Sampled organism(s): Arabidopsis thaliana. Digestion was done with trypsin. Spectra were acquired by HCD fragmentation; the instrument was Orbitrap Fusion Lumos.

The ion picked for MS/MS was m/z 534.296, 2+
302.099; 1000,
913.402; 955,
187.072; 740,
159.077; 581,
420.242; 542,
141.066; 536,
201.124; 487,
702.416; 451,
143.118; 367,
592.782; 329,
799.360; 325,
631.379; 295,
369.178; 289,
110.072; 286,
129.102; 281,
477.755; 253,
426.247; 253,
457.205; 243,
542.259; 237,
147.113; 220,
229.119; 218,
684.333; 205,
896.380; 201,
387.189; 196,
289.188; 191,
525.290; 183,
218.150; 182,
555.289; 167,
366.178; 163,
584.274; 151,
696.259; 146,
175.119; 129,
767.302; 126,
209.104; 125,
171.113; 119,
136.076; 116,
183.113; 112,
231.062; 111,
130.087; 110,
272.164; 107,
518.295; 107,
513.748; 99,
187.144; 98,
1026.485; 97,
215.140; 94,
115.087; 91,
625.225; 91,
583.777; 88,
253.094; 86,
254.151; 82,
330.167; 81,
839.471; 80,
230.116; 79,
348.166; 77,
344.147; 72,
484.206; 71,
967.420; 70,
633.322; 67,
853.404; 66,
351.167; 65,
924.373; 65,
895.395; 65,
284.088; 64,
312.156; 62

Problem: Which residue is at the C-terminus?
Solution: Arginine (R).

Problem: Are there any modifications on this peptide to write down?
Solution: No, there is none to report.

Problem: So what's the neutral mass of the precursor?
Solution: 1066.577 Da [(m/z − 1.00728) × 2].

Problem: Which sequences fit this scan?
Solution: IDHALETIR [near certain, 99%]

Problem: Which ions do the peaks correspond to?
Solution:
ion	m/z
y1	175.119
y4	518.295
y5	631.379
y6	702.416
y7	839.471
y7++	420.242
y8++	477.755
b2	229.119
b3	366.178
b3-H2O	348.166
a2	201.124
prec-H2O++	525.290
imm(H)	110.072

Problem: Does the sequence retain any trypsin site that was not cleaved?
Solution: No missed cleavages.

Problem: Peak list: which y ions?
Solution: y1, y4, y5, y6, y7 and y8.

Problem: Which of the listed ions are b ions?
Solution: b2 and b3.

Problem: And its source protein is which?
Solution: Methylenetetrahydrofolate reductase (NADH) 1 (MTHFR1, Q9SE60), residues 92 to 100; the same sequence is also encoded elsewhere (other genes: 4).